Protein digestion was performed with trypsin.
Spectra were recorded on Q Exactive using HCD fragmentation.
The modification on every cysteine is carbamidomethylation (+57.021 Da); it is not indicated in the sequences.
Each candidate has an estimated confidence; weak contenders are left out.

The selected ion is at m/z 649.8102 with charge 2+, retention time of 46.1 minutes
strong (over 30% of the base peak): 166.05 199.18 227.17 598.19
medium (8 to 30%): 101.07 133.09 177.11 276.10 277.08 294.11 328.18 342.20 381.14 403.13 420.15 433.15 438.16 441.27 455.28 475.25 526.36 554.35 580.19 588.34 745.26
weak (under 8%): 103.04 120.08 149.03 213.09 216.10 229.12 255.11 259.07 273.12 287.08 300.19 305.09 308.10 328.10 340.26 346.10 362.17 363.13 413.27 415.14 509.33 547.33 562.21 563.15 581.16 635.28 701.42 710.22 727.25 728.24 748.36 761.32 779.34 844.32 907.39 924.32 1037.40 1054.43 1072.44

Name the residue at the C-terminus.
M (methionine).

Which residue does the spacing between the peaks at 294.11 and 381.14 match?
The gap amounts to 87.03; the matching residue is serine (S) at residue mass 87.03.

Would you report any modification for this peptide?
Yes, the peptide bears oxidation on M11.

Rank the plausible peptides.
{"LILDVFCGSQM[Oxidation]": "99%"}

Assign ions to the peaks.
101.07: imm(Q)
120.08: imm(F)
166.05: y1
199.18: a2
216.10: int(SQ)
227.17: b2
229.12: int(LD)
255.11: int(GSQ-H2O)
273.12: int(GSQ)
276.10: y2-H2O
277.08: y2-NH3
287.08: int(CGS-H2O)
294.11: y2
305.09: int(CGS)
308.10: int(FC)
328.18: int(LDV)
340.26: b3
342.20: int(ILD)
362.17: int(DVF)
363.13: y3-H2O
381.14: y3
420.15: y4-H2O
433.15: int(CGSQ)
438.16: y4
441.27: int(ILDV)
455.28: b4
475.25: int(LDVF)
526.36: a5
554.35: b5
581.16: y5-NH3
598.19: y5
701.42: b6
727.25: y6-H2O
745.26: y6
844.32: y7
1054.43: y9-H2O
1072.44: y9

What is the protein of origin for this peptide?
Glucose-6-phosphate 1-dehydrogenase (G6PD, P11413), residues 440 to 450.